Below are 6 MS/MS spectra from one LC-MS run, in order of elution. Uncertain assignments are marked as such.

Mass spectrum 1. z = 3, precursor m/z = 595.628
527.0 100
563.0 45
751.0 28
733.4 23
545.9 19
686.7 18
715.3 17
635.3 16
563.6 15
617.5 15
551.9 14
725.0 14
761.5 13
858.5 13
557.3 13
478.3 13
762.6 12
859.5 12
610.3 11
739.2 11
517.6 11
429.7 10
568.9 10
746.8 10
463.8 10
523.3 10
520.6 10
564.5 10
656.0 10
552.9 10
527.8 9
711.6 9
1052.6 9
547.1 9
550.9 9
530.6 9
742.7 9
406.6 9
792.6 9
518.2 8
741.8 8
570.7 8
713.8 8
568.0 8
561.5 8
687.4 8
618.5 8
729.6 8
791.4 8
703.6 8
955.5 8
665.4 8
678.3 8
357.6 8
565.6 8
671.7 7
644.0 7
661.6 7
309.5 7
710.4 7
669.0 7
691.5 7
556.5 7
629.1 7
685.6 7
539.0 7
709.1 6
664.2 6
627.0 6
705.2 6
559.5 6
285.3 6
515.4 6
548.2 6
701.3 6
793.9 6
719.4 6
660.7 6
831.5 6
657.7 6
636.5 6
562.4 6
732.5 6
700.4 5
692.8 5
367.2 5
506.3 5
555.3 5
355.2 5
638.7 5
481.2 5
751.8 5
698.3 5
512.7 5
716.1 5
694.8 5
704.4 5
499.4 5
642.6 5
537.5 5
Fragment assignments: none
Suggested sequence: no reliable match
Precursor neutral mass: 1783.862 Da

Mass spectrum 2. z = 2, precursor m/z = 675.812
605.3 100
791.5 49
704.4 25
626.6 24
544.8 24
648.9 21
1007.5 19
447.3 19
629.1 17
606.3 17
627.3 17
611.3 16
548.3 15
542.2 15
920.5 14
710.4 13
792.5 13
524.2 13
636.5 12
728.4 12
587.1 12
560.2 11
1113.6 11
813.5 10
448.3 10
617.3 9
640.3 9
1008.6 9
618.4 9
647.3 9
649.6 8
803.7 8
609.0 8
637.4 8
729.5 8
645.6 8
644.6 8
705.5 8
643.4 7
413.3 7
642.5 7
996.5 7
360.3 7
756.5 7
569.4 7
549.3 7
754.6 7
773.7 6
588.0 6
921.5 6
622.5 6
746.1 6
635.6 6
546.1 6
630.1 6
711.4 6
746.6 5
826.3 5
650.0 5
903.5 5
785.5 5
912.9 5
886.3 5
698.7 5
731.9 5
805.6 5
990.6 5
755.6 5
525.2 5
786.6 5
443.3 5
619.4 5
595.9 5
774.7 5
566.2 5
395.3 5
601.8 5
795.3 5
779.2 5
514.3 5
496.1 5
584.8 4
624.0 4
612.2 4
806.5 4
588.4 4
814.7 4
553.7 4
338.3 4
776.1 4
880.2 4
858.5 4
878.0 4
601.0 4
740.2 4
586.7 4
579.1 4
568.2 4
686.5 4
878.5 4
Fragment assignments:
y3: 360.3
y4: 447.3
b5-H2O: 542.2
y5: 548.3
y5 13C: 549.3
b5: 560.2
y6: 605.3
y6 13C: 606.3
y12^2+: 611.3
b6: 647.3
y7-H2O: 686.5
y7: 704.4
y7 13C: 705.5
b7-H2O: 728.4
y8: 791.5
y8 13C: 792.5
b9-H2O: 886.3
y9: 920.5
y9 13C: 921.5
y10: 1007.5
y10 13C: 1008.6
Suggested sequence: EDVSESVGTSGQR (confidence 99%)
Precursor neutral mass: 1349.609 Da

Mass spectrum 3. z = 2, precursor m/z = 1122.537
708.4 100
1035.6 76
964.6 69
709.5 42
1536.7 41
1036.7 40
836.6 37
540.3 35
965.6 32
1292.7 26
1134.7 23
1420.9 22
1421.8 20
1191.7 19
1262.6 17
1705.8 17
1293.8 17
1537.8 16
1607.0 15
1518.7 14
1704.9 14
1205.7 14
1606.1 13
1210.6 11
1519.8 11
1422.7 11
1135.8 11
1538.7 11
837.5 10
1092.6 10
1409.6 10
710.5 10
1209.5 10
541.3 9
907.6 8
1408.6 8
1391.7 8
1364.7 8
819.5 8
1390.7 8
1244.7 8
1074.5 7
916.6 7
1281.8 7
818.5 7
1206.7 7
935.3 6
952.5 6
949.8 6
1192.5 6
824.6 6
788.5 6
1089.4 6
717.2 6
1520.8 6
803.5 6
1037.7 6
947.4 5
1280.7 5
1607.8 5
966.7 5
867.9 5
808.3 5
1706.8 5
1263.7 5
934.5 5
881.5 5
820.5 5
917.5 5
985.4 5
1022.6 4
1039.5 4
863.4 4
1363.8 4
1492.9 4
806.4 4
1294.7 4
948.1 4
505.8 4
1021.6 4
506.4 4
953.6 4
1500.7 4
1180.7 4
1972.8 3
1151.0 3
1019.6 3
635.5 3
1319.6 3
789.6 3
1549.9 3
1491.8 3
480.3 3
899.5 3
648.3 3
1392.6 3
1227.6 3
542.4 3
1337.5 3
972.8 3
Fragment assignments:
y6: 540.3
y6 13C: 541.3
y8: 708.4
y8 13C: 709.5
y20^2+: 803.5
b9-H2O: 806.4
y9-H2O: 818.5
y9-NH3: 819.5
y9-NH3 13C: 820.5
y9: 836.6
y9 13C: 837.5
b10-H2O: 863.4
b10: 881.5
y10: 907.6
b11-H2O: 934.5
y22^2+: 949.8
b11: 952.5
b11 13C: 953.6
y11: 964.6
y11 13C: 965.6
b12-H2O: 1021.6
y12: 1035.6
y12 13C: 1036.7
b12: 1039.5
b13-H2O: 1092.6
y13: 1134.7
y13 13C: 1135.8
b14-H2O: 1191.7
y14: 1205.7
y14 13C: 1206.7
b14: 1209.5
b15-H2O: 1262.6
b15-H2O 13C: 1263.7
b15: 1280.7
y15: 1292.7
y15 13C: 1293.8
b16-H2O: 1319.6
y16: 1363.8
b17-H2O: 1390.7
b17: 1408.6
y17: 1420.9
y17 13C: 1421.8
y18: 1491.8
b18-H2O: 1518.7
b18: 1536.7
b18 13C: 1537.8
y20: 1606.1
y20 13C: 1607.0
b20: 1704.9
b20 13C: 1705.8
Suggested sequence: TASSYEGGAGASAVAGAQPAPGGGPR (confidence 99%)
Precursor neutral mass: 2243.059 Da

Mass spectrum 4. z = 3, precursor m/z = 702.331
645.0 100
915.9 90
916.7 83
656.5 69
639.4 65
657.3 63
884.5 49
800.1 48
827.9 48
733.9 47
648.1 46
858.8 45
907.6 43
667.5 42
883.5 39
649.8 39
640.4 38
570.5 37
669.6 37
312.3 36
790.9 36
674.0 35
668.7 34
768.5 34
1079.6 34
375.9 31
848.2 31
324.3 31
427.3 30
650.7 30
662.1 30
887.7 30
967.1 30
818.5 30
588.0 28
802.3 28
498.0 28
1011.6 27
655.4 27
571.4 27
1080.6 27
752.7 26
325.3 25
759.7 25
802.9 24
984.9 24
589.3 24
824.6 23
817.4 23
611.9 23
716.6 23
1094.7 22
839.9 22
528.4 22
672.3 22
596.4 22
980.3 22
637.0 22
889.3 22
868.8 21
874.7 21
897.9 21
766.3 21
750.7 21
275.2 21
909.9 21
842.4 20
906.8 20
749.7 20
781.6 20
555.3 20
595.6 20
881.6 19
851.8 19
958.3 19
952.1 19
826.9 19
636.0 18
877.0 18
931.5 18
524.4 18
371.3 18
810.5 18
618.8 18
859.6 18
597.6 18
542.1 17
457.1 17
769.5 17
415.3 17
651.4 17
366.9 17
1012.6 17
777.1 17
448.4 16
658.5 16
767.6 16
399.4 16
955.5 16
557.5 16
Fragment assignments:
b2: 275.2
y2: 312.3
y3: 427.3
y9^2+: 588.0
b5: 589.3
b11^2+: 611.9
y5: 639.4
y11^2+: 645.0
b12^2+: 669.6
b13^2+: 733.9
y6: 768.5
y6 13C: 769.5
b7: 817.4
b15^2+: 839.9
y15^2+: 858.8
y7: 883.5
y16^2+: 915.9
b9: 931.5
y8: 1011.6
y8 13C: 1012.6
b10: 1094.7
Suggested sequence: HHNLSLN[+0.9840]GGYQDELVDHR (confidence 95%)
Precursor neutral mass: 2103.971 Da

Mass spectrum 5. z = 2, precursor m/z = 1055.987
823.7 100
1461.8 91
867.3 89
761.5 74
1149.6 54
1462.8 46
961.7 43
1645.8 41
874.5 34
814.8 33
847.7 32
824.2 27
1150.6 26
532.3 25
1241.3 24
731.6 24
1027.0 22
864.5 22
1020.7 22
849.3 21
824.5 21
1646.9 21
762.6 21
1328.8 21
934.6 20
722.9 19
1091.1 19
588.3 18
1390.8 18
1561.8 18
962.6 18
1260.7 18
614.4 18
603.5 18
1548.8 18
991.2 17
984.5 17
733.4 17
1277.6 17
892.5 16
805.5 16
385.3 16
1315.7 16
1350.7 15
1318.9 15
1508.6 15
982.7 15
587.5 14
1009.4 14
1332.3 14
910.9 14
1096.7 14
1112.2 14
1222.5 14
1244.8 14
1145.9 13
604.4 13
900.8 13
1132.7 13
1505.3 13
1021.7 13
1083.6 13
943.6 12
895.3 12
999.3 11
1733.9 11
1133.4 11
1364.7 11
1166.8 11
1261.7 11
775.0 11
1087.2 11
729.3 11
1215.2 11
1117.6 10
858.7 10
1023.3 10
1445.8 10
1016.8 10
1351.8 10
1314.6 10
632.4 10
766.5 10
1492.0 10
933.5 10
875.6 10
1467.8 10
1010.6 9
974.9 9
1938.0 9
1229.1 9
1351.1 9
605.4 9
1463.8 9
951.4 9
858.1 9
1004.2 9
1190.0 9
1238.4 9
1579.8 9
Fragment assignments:
y3: 385.3
y4: 532.3
y5: 603.5
b7-H2O: 632.4
b8-H2O: 729.3
y14^2+: 731.6
y7: 761.5
y7 13C: 762.6
y15^2+: 775.0
y16^2+: 823.7
y17^2+: 867.3
y8: 874.5
y8 13C: 875.6
y9: 961.7
b12-H2O or y11-NH3: 1132.7
y11: 1149.6
y12: 1277.6
b14: 1350.7
y13: 1364.7
y14: 1461.8
y14 13C: 1462.8
y15: 1548.8
b17-H2O: 1561.8
b17: 1579.8
y16: 1645.8
y16 13C: 1646.9
b20-H2O: 1938.0
Suggested sequence: SGFSSPSPSQTSSLGTAFTQH (confidence 99%)
Precursor neutral mass: 2109.959 Da
Termini: one end was not made by the enzyme

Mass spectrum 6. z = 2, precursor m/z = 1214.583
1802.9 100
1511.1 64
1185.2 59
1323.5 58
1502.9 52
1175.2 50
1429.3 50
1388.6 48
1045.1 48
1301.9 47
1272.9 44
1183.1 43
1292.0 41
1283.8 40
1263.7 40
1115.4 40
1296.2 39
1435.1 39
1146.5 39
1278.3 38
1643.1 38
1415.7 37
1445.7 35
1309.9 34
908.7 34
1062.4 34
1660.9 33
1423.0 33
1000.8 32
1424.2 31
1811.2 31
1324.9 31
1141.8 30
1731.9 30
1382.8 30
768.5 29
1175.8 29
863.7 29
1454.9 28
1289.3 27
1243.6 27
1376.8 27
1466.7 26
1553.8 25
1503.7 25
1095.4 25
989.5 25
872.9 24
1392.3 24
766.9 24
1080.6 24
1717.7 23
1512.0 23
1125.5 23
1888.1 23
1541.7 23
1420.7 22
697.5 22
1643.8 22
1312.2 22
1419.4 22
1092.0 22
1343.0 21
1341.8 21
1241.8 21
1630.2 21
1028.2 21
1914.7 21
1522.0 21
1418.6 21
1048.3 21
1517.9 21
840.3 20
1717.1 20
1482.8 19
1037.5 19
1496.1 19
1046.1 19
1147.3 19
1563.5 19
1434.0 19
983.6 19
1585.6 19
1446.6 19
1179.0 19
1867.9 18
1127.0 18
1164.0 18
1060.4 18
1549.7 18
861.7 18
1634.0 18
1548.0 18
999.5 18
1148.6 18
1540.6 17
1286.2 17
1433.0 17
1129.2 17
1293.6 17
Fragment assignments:
b7: 697.5
b8: 768.5
b11: 983.6
b12: 1080.6
b14: 1341.8
y13: 1445.7
y13 13C: 1446.6
y14: 1502.9
y14 13C: 1503.7
b16: 1541.7
y16-NH3: 1643.8
y16: 1660.9
y17: 1731.9
y18: 1802.9
Suggested sequence: VSQTPIAAGTGPNFSLSDLESSSY (confidence 60%) / other (confidence 40%)
Precursor neutral mass: 2427.151 Da

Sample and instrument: The sample originates from Mus musculus. Sample details: material: SHH medulloblastoma tumor; health: SHH medulloblastoma; extract: Flag/HA tandem affinity purification, on-bead trypsin digest. The protease here was trypsin. The instrument was LTQ Orbitrap Velos, and the fragmentation method was CID. The fragment scans are low resolution (about ±0.5 m/z).